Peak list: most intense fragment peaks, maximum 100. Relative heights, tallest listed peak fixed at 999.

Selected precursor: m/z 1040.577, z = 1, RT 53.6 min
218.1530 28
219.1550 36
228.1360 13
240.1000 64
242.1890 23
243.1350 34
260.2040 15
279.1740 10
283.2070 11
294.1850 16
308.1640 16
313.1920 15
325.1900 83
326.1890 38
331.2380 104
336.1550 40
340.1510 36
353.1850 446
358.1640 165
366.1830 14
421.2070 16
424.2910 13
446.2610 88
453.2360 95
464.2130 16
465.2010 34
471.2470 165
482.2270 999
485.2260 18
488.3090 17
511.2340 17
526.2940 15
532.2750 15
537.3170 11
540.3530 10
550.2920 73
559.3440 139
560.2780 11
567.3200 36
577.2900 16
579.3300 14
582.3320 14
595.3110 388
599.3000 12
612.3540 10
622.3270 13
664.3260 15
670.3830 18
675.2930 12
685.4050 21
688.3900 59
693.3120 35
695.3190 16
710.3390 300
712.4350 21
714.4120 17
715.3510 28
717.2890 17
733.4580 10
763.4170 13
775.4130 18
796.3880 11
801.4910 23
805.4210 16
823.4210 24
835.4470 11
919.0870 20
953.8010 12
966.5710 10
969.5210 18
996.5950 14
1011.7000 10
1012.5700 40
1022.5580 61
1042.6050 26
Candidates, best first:
1. [Gln->pyro-Glu]-QQIELDLKA | 0.99
Mods: cyclisation to pyroglutamate on the N-terminus | Elemental formula: C46H77N11O16 | Explained intensity: 79% | Backbone bonds with an ion: 6 of 8 | From protein: Eukaryotic initiation factor 4A-I (EIF4A1, P60842) | Taxon: Homo sapiens | Precursor neutral mass: 1039.570 Da | Order taken from the database: Q1-Q2, K8-A9
Ions assigned: 218.15: y2, 240.10: b2, 242.19: int. LK, 243.14: int. IE, 325.19: a3, 326.19: a3+i, 331.24: y3, 340.15: int. ELD-H2O, 353.19: b3, 358.16: int. ELD, 446.26: y4, 464.21: b4-H2O, 465.20: b4-NH3, 471.25: int. IELD, 482.23: b4, 559.34: y5, 567.32: a5, 577.29: b5-H2O, 595.31: b5, 670.38: y6-H2O, 688.39: y6, 693.31: b6-NH3, 710.34: b6, 801.49: y7, 805.42: b7-H2O, 823.42: b7, 1022.56: precursor-H2O

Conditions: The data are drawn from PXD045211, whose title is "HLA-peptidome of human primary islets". Origin (species): Homo sapiens. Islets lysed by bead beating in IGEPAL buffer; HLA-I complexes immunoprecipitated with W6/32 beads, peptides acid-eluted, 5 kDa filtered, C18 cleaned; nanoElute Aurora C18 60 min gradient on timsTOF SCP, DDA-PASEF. Sample conditions: material: pancreatic islets; clinical group: non-diabetic donor; treatment: none (untreated); extract: HLA class I-bound peptides (W6/32 immunoprecipitation). Was there a digestion step? No, the peptides were measured without protease treatment. Instrument for these spectra: timsTOF SCP.